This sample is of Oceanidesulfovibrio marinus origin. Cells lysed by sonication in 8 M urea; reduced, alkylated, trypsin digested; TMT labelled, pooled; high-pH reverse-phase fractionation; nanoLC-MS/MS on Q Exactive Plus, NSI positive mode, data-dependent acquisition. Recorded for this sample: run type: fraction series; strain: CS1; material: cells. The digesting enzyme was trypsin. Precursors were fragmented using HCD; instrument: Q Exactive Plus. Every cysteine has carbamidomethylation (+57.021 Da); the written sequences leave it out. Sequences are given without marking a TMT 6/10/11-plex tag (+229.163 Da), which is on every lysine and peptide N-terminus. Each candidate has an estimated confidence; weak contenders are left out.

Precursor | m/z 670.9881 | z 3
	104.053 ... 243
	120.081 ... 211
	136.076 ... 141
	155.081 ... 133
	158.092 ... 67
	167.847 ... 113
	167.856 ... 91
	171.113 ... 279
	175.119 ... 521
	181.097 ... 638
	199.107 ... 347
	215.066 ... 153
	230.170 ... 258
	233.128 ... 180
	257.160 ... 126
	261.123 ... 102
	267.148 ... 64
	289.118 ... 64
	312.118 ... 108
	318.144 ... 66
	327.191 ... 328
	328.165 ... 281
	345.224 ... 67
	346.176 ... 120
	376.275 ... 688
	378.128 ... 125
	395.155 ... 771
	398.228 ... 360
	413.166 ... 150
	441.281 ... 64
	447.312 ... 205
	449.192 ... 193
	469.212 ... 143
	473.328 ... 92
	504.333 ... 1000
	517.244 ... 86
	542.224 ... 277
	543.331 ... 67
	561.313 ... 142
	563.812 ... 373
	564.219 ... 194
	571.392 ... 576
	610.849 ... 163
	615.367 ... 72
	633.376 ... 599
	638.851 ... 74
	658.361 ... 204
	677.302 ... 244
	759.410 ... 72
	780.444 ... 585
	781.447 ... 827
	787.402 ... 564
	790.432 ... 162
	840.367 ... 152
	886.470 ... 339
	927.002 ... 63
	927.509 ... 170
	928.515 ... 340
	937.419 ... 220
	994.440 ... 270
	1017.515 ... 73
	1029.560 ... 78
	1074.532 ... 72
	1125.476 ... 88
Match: LAEDEVMGPYLDNCR
Reliability: 99%
Could also be: none
Modifications: only the fixed ones; Theoretical neutral mass: 2009.9390 Da; Share of listed intensity explained: 27%; Bond coverage: 11 of 14; Observed mass: 2009.942 Da
Peak labels: 104.05 is M immonium; 136.08 is Y immonium; 158.09 is y1-NH3; 175.12 is y1; 230.17 is cleaved tag; 318.14 is int(GPY); 449.19 is y3; 469.21 is y7^2+; 543.33 is b3; 564.22 is y4; 658.36 is b4; 677.30 is y5; 759.41 is a5; 787.40 is b5; 840.37 is y6; 886.47 is b6; 937.42 is y7; 994.44 is y8; 1017.52 is b7; 1074.53 is b8; 1125.48 is y9